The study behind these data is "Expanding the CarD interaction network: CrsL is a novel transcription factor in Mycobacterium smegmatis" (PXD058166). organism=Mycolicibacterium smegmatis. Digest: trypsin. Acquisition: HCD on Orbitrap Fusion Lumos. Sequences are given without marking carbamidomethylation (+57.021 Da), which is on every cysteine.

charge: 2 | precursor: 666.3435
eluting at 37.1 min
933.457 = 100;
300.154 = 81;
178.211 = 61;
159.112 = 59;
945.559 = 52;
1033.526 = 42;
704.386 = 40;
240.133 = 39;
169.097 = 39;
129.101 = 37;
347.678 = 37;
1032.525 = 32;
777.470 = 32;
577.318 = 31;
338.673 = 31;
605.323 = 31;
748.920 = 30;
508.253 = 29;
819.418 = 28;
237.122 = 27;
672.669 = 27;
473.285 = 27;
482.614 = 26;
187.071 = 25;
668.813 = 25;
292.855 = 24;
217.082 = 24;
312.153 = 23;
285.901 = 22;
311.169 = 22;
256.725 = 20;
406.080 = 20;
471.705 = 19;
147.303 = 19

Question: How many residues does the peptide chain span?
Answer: 12 residues in total.

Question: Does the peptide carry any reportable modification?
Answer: No reportable modification.

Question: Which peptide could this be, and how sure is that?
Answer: DAIVNDVSITER
ID confidence: 99%

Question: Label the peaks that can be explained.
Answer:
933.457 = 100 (y8);
300.154 = 81 (b3);
178.211 = 61 (unknown);
159.112 = 59 (unknown);
945.559 = 52 (unknown);
1033.526 = 42 (unknown);
704.386 = 40 (y6);
240.133 = 39 (unknown);
169.097 = 39 (unknown);
129.101 = 37 (unknown);
347.678 = 37 (unknown);
1032.525 = 32 (y9);
777.470 = 32 (unknown);
577.318 = 31 (unknown);
338.673 = 31 (unknown);
605.323 = 31 (y5);
748.920 = 30 (unknown);
508.253 = 29 (y9-NH3 2+);
819.418 = 28 (y7);
237.122 = 27 (unknown);
672.669 = 27 (unknown);
473.285 = 27 (unknown);
482.614 = 26 (unknown);
187.071 = 25 (b2);
668.813 = 25 (unknown);
292.855 = 24 (unknown);
217.082 = 24 (unknown);
312.153 = 23 (unknown);
285.901 = 22 (unknown);
311.169 = 22 (unknown);
256.725 = 20 (unknown);
406.080 = 20 (unknown);
471.705 = 19 (unknown);
147.303 = 19 (unknown)

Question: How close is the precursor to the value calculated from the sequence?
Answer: Calculation gives m/z 666.3437, hence an error of -0.3 ppm.

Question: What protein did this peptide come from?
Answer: Transcriptional regulator, XRE family protein (MSMEG_0918, A0QQY3), residues 93 to 104.

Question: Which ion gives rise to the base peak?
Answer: The peak at m/z 933.457 is y8: the last 8 residues (NDVSITER), charge 1+.

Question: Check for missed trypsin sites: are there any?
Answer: No, none.